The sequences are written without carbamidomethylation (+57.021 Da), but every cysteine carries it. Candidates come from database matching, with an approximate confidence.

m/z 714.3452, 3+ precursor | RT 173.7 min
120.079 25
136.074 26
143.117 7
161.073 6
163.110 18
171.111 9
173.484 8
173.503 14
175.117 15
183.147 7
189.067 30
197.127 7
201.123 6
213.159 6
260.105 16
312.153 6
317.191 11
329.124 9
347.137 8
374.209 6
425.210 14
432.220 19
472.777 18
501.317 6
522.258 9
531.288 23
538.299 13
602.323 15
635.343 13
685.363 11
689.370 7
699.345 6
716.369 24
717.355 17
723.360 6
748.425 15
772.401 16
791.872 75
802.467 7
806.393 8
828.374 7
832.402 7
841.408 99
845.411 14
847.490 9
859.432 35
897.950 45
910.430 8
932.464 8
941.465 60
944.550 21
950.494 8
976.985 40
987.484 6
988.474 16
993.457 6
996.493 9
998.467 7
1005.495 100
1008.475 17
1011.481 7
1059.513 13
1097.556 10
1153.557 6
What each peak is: 175.12 y(1) | 425.21 y(3) | 538.30 y(4) | 685.36 y(5) | 772.40 y(6) | 859.43 y(7) | 988.47 y(8) | 1059.51 y(9) | 791.87 y(14)^2 | 841.41 y(15)^2 | 897.95 y(16)^2 | 941.47 y(17)^2 | 976.99 y(18)^2 | 1005.50 y(19)^2 | 189.07 b(2) | 260.11 b(3) | 347.14 b(4) | 910.43 b(9) | 1011.48 b(10) | 1153.56 b(12) | 832.40 y(15)-H2O^2 | 932.46 y(17)-H2O^2 | 996.49 y(19)-H2O^2 | 329.12 b(4)-H2O | 161.07 a(2) | 201.12 int(SL) | 213.16 int(LV) | 120.08 immonium F | 136.07 immonium Y
Matches:
- MGASLVSIETAAESSFLSYR and a sodium ion in place of a proton (+21.982 Da), position not fixed by the fragments: 90%
From protein: Macrophage mannose receptor 1 (Mrc1, Q61830)
Position in protein: 1265-1284
Precursor neutral mass: 2140.014 Da

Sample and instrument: The biological material was derived from Mus musculus. Peptides were generated by digestion with trypsin. Acquired on Orbitrap Fusion Lumos with HCD.